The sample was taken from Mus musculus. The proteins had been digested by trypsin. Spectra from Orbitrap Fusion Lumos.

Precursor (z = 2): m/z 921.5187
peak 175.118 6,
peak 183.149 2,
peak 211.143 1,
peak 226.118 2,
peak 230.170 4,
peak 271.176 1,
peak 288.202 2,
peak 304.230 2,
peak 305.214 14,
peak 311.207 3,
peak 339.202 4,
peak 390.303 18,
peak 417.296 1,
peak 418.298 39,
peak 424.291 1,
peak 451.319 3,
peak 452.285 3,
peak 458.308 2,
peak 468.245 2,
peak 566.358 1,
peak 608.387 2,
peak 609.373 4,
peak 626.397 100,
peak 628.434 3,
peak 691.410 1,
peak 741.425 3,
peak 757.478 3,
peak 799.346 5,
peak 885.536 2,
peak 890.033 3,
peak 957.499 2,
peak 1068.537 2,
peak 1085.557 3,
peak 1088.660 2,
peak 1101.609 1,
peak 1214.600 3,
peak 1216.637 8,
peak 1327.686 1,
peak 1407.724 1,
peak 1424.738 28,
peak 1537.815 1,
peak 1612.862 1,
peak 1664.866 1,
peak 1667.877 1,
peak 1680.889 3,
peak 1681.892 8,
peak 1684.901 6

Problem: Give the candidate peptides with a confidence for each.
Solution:
1) (tmtpro)-LPLEQSEDPAGLIR: confident

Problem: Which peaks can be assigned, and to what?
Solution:
m/z 175.12: y1
m/z 183.15: int(PL-CO)
m/z 211.14: int(PL)
m/z 226.12: int(PAG)
m/z 271.18: y2-NH3
m/z 288.20: y2
m/z 305.21: cleaved tag
m/z 339.20: int(PAGL)
m/z 390.30: a1
m/z 418.30: b1
m/z 452.29: int(PAGLI)
m/z 458.31: y4
m/z 468.25: int(PLEQ)
m/z 609.37: y6-NH3
m/z 626.40: y6
m/z 628.43: b3
m/z 741.43: y7
m/z 757.48: b4
m/z 885.54: b5
m/z 957.50: y9
m/z 1068.54: y10-NH3
m/z 1085.56: y10
m/z 1101.61: b7
m/z 1214.60: y11
m/z 1216.64: b8
m/z 1327.69: y12
m/z 1424.74: y13
m/z 1537.82: b12-NH3

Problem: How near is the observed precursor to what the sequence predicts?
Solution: Theoretical m/z 921.5182; mass error +0.5 ppm.

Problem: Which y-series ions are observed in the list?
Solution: y1, y2, y4, y6, y7, y9, y10, y11, y12 and y13.

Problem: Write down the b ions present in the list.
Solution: b1, b3, b4, b5, b7 and b8.

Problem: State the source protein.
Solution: Peptide-N(4)-(N-acetyl-beta-glucosaminyl)asparagine amidase (Ngly1, Q9JI78), residues 131 to 144.